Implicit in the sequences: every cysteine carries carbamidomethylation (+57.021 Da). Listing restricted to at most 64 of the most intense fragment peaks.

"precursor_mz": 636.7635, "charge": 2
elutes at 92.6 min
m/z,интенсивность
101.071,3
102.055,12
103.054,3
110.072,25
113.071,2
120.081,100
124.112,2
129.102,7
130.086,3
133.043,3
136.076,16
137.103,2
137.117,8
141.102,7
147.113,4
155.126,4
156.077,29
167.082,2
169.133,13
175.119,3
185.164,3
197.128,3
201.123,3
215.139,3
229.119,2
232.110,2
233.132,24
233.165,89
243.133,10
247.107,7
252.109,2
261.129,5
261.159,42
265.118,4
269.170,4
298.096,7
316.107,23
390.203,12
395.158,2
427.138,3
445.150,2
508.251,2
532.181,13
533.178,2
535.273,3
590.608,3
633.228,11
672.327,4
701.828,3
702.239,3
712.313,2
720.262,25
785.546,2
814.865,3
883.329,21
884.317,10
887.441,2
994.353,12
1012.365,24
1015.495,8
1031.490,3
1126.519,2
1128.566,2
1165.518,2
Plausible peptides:
#1 FLEYSTSECH	0.99
Mods: only the fixed ones
Monoisotopic mass: 1271.5129 Da
Peak annotations: 156.08 [y1]; 316.11 [y2]; 445.15 [y3]; 532.18 [y4]; 633.23 [y5]; 720.26 [y6]; 883.33 [y7]; 1012.37 [y8]; 261.16 [b2]; 390.20 [b3]; 298.10 [y2-H2O]; 427.14 [y3-H2O]; 994.35 [y8-H2O]; 233.17 [a2]; 215.14 [int. LE-CO]; 243.13 [int. LE]; 102.06 [imm E]; 110.07 [imm H]; 120.08 [imm F]; 133.04 [imm C(cam)]; 136.08 [imm Y]

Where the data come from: This one is from Homo sapiens. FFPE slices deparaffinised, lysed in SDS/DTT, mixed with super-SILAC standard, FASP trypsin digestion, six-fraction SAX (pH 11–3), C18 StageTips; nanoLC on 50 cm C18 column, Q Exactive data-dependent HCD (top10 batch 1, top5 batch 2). Experimental condition: material: formalin-fixed paraffin-embedded tumor tissue; clinical group: diffuse large B-cell lymphoma; mixed: patient tumor and super-SILAC cell line standard; extract: tryptic peptides, strong anion exchange fractionation. Note that fragmentation was by HCD.